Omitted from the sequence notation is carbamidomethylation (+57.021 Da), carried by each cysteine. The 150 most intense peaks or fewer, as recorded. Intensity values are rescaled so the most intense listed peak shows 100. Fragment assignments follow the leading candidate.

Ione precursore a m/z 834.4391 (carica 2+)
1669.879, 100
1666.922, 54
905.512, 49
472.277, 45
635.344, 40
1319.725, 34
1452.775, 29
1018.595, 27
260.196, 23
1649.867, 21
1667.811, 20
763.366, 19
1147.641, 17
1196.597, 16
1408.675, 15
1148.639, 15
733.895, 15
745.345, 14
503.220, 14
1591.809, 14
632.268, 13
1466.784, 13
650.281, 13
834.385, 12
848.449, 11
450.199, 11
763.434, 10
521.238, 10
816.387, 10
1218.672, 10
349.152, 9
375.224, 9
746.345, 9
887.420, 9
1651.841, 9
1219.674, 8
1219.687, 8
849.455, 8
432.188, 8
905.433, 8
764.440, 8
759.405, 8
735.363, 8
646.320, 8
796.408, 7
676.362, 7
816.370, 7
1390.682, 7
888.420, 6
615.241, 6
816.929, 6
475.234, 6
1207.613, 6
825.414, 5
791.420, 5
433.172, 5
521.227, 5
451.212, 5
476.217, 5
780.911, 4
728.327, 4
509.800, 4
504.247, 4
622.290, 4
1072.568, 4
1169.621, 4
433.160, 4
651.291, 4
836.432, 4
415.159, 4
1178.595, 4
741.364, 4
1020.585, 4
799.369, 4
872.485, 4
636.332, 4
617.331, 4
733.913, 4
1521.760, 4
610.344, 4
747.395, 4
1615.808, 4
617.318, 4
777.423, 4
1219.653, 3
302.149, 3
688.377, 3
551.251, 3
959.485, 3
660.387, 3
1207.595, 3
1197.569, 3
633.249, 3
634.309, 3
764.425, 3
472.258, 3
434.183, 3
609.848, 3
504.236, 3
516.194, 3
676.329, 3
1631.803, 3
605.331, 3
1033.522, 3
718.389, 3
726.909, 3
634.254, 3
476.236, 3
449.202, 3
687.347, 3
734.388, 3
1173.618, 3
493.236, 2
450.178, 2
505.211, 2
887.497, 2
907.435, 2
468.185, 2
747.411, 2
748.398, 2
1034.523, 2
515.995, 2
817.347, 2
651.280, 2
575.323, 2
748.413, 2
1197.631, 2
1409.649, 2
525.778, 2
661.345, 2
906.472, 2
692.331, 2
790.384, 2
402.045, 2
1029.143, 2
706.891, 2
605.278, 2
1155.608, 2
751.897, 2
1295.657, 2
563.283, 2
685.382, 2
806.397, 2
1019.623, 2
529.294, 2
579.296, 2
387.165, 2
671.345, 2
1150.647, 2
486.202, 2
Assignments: 260.196 -> y2; 375.224 -> y3; 472.277 -> y4; 635.344 -> y5; 763.434 -> y6; 905.512 -> y8; 1018.595 -> y9; 509.800 -> y9^2; 1147.641 -> y10; 1218.672 -> y11; 609.848 -> y11^2; 1319.725 -> y12; 1466.784 -> y13; 733.895 -> y13^2; 349.152 -> b3; 450.199 -> b4; 521.238 -> b5; 650.281 -> b6; 763.366 -> b7; 905.433 -> b9; 1033.522 -> b10; 1196.597 -> b11; 1408.675 -> b13; 1521.760 -> b14; 617.331 -> y5-H2O; 887.497 -> y8-H2O; 432.188 -> b4-H2O; 433.172 -> b4-NH3; 503.220 -> b5-H2O; 632.268 -> b6-H2O; 633.249 -> b6-NH3; 745.345 -> b7-H2O; 816.387 -> b8-H2O; 887.420 -> b9-H2O; 1178.595 -> b11-H2O; 1390.682 -> b13-H2O; 735.363 -> a7; 449.202 -> int(FTAE); 504.247 -> int(KYPD); 651.280 -> b6+i; 746.345 -> b7-H2O+i; 764.440 -> y6+i; 888.420 -> b9-H2O+i; 1034.523 -> b10+i; 1148.639 -> y10+i; 1219.674 -> y11+i
Ranked matches:
- SNFTAELAAKYPDIK (0.99)
Calculated monoisotopic mass: 1666.8566 Da | Bonds covered: 12 of 14 | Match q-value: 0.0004 | Neutral mass: 1666.864 Da | Order not fixed by the main ion series: S1-N2

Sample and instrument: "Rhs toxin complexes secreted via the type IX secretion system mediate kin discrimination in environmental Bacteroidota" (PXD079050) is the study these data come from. The sample was obtained from Chryseobacterium nematophagum. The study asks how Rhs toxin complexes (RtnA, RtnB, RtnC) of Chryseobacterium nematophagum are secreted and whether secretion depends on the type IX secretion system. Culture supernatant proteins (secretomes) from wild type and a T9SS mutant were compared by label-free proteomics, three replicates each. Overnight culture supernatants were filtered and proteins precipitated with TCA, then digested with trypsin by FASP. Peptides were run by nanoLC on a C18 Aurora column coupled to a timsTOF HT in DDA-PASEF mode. Sample details: material: culture supernatant (secreted proteins); genotype: wild type; time: overnight culture; extract: TCA precipitation. The sample was digested using trypsin. Tandem mass spectra were obtained on timsTOF HT.